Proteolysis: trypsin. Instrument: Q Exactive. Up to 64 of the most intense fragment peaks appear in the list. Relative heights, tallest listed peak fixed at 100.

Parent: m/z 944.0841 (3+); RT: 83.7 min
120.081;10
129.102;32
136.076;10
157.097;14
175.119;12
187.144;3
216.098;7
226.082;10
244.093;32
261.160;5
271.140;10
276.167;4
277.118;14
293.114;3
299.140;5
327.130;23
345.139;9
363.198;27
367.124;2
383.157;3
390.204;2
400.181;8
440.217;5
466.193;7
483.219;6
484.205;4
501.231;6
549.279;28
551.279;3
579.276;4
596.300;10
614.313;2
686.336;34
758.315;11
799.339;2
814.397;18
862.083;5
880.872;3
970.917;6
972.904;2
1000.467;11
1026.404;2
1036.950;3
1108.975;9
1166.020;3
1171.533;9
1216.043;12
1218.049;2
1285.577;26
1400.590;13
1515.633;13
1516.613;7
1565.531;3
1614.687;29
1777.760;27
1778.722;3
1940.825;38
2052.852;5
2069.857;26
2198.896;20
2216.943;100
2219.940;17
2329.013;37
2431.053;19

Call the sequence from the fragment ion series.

A precursor at m/z 944.0841 with charge 3+ means a neutral mass of 2829.230 Da.

The y series goes from the C-terminus, and its starting value is water plus a proton (19.018):
y1 175.119: +156.101 = R
y2 276.167: +101.048 = T
y3 363.198: +87.031 = S
y4 549.279: +186.081 = W
y5 686.336: +137.057 = H
y6 814.397: +128.061 = Q
y7 1000.467: +186.070 = W
y9 1171.533: +171.066 = a gap that may be G + N (this step gives no order)
y10 1285.577: +114.044 = N
y11 1400.590: +115.013 = D
y12 1515.633: +115.043 = D
y13 1614.687: +99.054 = V
y14 1777.760: +163.073 = Y
y15 1940.825: +163.065 = Y
y16 2069.857: +129.032 = E
y17 2216.943: +147.086 = F
The whole peptide (MH+) lies 613.29 above the last y ion, matching a stretch that the mass alone does not identify

With a proton (1.007) as the starting point, the b ladder from the N-terminus reads:
b 157.097: +156.090 = a gap that may be R, or G + V (this step gives no order)
b 271.140: +114.043 = N
b 400.181: +129.041 = E
b 501.231: +101.050 = T
b 614.313: +113.082 = L/I

Reading, N- to C-terminus: [156.090]NETLFEYYVDDN[171.066]WQHWSTR (unresolved stretches are given as masses). L = Leu or Ile.

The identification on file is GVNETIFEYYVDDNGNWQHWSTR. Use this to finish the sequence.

156.090 = GV (calculated 156.090)
171.066 = GN (calculated 171.064)
Its calculated mass is 2829.242 Da, and the precursor gives 2829.230.

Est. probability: 0.99
Marked peaks: 120.08 Imm-F, 129.10 a2, 136.08 Imm-Y, 157.10 b2, 175.12 y1, 216.10 int NE-CO, 226.08 int NE-H2O, 244.09 int NE, 261.16 int IF, 271.14 b3, 276.17 y2, 277.12 int FE, 293.11 int EY, 327.13 int NET-H2O, 345.14 int NET, 363.20 y3, 383.16 b4-NH3, 390.20 int IFE, 400.18 b4, 483.22 b5-H2O, 484.21 b5-NH3, 501.23 b5, 549.28 y4, 596.30 b6-H2O, 614.31 b6, 686.34 y5, 758.32 y12++, 799.34 y13-NH3++, 814.40 y6, 880.87 y14-NH3++, 970.92 y15++, 1000.47 y7, 1108.98 y17++, 1171.53 y9, 1216.04 y19++, 1285.58 y10, 1400.59 y11, 1515.63 y12, 1614.69 y13, 1777.76 y14, 1940.83 y15, 2052.85 y16-NH3, 2069.86 y16, 2198.90 y17-H2O, 2216.94 y17, 2431.05 y19